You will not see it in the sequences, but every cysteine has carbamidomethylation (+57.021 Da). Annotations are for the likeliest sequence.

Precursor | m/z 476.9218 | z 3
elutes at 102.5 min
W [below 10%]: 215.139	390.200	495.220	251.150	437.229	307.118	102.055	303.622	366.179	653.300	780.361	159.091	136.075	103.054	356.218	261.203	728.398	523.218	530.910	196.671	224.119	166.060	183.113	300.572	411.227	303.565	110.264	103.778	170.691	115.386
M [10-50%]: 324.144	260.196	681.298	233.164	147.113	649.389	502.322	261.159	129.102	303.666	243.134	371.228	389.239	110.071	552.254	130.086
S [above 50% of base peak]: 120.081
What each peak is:
  147.113 y1
  260.196 y2
  389.239 y3
  502.322 y4
  649.389 y5
  324.144 b2
  437.229 b3
  552.254 b4
  681.298 b5
  780.361 b6
  129.102 y1-18
  130.086 y1-17
  371.228 y3-18
  653.300 a5
  215.139 internal LE-28
  233.164 internal FL-28
  243.134 internal LE
  251.150 internal HL
  261.159 internal FL
  356.218 internal LEL
  366.179 internal HLD
  390.200 internal FLE
  495.220 internal HLDE
  102.055 E immonium
  110.071 H immonium
  120.081 F immonium
  159.091 W immonium
Best hit: WHLDEVFLELK (confidence 99%)
Modified residues: none
Calculated mass: 1427.7449 Da
Precursor mass error: -0.9 ppm
Explained intensity: 84%
Backbone bonds with an ion: 9 of 10
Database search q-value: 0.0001
Protein: Cytochrome c oxidase assembly factor 1 homolog (COA1, Q9GZY4)
Residues: 115-125
Taxon: Homo sapiens
Measured neutral mass: 1427.744 Da
Order taken from the database: W1-H2

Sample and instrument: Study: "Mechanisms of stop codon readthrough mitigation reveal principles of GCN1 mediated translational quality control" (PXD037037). The study covers Caenorhabditis elegans and Homo sapiens. Peptides were produced with trypsin as the protease. These are HCD spectra acquired on Q Exactive HF.